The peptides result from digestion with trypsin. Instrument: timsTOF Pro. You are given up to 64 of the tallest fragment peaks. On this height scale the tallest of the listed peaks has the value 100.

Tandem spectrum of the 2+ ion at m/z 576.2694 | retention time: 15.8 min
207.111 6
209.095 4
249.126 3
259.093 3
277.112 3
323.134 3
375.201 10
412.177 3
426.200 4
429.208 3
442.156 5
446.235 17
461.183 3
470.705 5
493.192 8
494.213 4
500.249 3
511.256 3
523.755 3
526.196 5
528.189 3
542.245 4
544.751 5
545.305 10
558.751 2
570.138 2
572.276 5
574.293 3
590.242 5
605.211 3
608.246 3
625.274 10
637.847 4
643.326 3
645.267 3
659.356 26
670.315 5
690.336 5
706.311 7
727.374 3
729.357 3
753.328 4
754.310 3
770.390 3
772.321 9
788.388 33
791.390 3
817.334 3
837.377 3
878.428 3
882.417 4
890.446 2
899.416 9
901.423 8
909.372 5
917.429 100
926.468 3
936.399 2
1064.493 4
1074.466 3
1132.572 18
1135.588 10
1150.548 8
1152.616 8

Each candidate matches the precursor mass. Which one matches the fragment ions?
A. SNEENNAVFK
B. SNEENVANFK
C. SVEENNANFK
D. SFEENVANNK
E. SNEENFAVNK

D; SFEENVANNK. Counting the matched b and y ions gives 1 for A, 1 for B, 1 for C, 9 for D and 1 for E.

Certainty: 0.99
Annotated peaks: y8 at 917.429, y7 at 788.388, y6 at 659.356, y4 at 446.235, y5 at 545.305, y3 at 375.201, y8-18 at 899.416, b4 at 493.192, b6 at 706.311, a2 at 207.111, y9 at 1064.493, y7-18 at 770.390, internal EE at 259.093, y9-18^2+ at 523.755, y4-17 at 429.208